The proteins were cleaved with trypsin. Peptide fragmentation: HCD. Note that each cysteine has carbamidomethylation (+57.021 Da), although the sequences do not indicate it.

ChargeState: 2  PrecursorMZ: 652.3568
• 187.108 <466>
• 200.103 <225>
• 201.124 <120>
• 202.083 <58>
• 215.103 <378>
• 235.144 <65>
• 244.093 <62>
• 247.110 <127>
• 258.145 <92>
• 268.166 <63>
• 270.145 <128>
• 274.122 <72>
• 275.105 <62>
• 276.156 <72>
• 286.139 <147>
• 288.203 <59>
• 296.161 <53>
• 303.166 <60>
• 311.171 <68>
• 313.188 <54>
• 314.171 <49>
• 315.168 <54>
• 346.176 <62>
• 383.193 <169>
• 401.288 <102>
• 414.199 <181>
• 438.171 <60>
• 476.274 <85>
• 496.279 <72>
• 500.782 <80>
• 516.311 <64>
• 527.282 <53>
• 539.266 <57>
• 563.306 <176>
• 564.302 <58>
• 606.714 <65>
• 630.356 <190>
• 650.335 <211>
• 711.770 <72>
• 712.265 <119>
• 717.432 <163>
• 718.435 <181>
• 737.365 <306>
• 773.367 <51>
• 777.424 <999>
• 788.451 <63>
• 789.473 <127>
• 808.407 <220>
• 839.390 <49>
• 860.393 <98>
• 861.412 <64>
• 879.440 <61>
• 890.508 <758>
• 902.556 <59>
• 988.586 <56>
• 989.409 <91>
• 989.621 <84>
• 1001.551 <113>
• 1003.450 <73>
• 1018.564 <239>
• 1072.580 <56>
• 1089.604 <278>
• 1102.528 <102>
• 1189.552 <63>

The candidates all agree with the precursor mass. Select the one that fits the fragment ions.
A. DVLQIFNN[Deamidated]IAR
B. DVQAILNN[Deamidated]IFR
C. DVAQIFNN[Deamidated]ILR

C - DVAQIFNN[Deamidated]ILR. The b and y ions that match come to 2 for A, 6 for B and 12 for C.

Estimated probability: 95%
Annotated peaks: 187.108 is a2; 200.103 is AQ internal; 215.103 is b2; 258.145 is a3; 286.139 is b3; 288.203 is y2; 313.188 is AQI internal; 401.288 is y3; 414.199 is b4; 516.311 is y4; 527.282 is b5; 630.356 is y5; 777.424 is y6; 890.508 is y7; 1018.564 is y8; 1072.580 is y9-NH3; 1089.604 is y9